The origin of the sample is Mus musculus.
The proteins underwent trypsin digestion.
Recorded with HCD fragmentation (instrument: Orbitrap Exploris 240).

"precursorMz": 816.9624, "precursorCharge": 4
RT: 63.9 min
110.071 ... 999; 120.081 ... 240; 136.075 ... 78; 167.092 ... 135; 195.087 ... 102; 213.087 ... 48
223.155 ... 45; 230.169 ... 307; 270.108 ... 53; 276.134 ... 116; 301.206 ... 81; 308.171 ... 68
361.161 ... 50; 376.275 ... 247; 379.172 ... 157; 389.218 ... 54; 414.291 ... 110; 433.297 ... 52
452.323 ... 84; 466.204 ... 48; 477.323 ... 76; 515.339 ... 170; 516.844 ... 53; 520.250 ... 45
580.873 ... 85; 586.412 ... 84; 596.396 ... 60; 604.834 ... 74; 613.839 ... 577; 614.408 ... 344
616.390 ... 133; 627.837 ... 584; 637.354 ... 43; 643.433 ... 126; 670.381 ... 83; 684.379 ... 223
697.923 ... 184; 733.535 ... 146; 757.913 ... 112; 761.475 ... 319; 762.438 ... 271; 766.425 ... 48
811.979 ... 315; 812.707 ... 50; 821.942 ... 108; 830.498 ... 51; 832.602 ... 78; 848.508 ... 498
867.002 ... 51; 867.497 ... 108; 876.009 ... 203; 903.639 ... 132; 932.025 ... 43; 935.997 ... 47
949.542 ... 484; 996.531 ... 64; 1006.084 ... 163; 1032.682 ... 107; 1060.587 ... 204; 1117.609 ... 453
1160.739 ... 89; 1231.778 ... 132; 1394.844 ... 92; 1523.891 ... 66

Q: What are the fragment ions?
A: 110.071 immonium H, 120.081 immonium F, 136.075 immonium Y, 167.092 int GH-CO, 195.087 int GH, 213.087 int PD, 230.169 whole tag, 270.108 int PDG, 276.134 int FQ, 301.206 b1, 308.171 int GHL, 376.275 y1, 389.218 int LFQ, 414.291 b2, 452.323 y4 2+, 515.339 b3, 516.844 y5 2+, 520.250 int PDGHL, 580.873 y6 2+, 586.412 a4, 596.396 b4-H2O, 614.408 b4, 616.390 y7 2+, 627.837 b10 2+, 684.379 b11 2+, 697.923 y8 2+, 733.535 y2, 757.913 b12 2+, 761.475 b5, 762.438 y9 2+, 811.979 y10 2+, 812.707 prec-NH3 4+, 821.942 b13 2+, 830.498 b6-H2O, 832.602 y3, 848.508 b6, 867.002 y11-H2O 2+, 867.497 y11-NH3 2+, 876.009 y11 2+, 903.639 y4, 935.997 b15 2+, 949.542 y12 2+, 1006.084 y13 2+, 1032.682 y5, 1060.587 b8, 1117.609 b9, 1160.739 y6, 1231.778 y7, 1394.844 y8, 1523.891 y9

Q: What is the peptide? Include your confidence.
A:
  (+229.16)-AITVFSPDGHLFQVEYAQEAVK(+229.16)K(+229.16)	99%

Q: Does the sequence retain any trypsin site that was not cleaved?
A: The peptide has 1, after K22.